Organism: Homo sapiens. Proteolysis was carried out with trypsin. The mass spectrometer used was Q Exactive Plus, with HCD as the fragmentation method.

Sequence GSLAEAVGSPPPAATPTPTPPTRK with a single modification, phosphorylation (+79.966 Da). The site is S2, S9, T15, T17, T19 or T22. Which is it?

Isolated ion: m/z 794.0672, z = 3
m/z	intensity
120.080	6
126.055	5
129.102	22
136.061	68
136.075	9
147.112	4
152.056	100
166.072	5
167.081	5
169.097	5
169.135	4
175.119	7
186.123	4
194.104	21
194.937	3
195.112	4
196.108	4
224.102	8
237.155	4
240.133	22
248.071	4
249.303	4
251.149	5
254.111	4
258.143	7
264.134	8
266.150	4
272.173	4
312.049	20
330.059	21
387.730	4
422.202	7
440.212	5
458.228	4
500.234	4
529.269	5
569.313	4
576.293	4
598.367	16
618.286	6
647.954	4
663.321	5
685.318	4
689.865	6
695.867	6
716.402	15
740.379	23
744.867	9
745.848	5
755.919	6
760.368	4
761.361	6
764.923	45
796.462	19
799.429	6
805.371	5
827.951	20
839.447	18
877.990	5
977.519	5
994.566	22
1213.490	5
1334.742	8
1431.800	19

Take y14²⁺ at 716.402, y15²⁺ at 764.923 and y14 at 1431.800: this evidence fits S9 and not T15. b3 at 258.143, b5 at 458.228 and b6 at 529.269 can be matched with the modification on S9, but not with it on S2. A fit to y15²⁺ at 764.923, y9 at 994.566 and y14 at 1431.800 is obtained with S9 and not with T17. Position of the modification: S9. Written out: GSLAEAVGS[Phospho]PPPAATPTPTPPTRK.

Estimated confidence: near certain, 99%
Peak identities: 129.102: y1-H2O, 147.112: y1, 240.133: b3-H2O, 258.143: b3, 266.150: int PPA, 440.212: b5-H2O, 458.228: b5, 529.269: b6, 598.367: y5, 716.402: y14²⁺, 755.919: y15-H2O²⁺, 764.923: y15²⁺, 796.462: y7, 799.429: y16-H3PO4²⁺, 827.951: y17-H3PO4²⁺, 977.519: y20-H3PO4²⁺, 994.566: y9, 1334.742: y13, 1431.800: y14